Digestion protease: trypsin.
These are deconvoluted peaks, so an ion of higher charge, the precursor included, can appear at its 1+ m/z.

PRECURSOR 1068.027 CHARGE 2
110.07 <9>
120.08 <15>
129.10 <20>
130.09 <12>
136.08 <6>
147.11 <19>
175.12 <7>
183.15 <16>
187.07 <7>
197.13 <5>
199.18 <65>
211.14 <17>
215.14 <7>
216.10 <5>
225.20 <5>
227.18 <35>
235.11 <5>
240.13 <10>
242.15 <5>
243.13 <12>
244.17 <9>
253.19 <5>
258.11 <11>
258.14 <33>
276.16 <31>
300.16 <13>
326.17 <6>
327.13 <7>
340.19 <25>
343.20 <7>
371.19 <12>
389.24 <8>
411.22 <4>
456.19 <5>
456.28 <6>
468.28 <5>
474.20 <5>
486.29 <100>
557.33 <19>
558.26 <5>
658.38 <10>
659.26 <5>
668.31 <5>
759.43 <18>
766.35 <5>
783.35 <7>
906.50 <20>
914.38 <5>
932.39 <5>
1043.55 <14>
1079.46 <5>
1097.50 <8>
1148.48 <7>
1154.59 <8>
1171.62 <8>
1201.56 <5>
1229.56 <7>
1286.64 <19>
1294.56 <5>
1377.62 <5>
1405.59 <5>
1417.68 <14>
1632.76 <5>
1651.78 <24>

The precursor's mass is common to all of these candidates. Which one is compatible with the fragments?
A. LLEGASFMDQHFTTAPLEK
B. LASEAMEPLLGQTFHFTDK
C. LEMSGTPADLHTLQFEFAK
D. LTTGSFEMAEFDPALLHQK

Best fit: A
The b and y ion matches total 15 for A, 1 for B, 2 for C and 2 for D.

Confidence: confident, 99%
Labelled peaks: imm(H) = 110.07, imm(F) = 120.08, y1-H2O = 129.10, y1-NH3 = 130.09, y1 = 147.11, internal-PL-CO = 183.15, internal-EG = 187.07, a2 = 199.18, internal-PL = 211.14, internal-LE-CO = 215.14, internal-GAS = 216.10, b2 = 227.18, internal-SF = 235.11, internal-LE = 243.13, internal-EGA = 258.11, y2-H2O = 258.14, y2 = 276.16, internal-LEG = 300.16, internal-PLE = 340.19, internal-LEGA = 371.19, y3 = 389.24, internal-APLE = 411.22, y4-H2O = 468.28, y4 = 486.29, y5 = 557.33, y6 = 658.38, y7 = 759.43, y8 = 906.50, y9 = 1043.55, y10-NH3 = 1154.59, y10 = 1171.62, a11 = 1201.56, b11 = 1229.56, y11 = 1286.64, y12 = 1417.68, y14 = 1651.78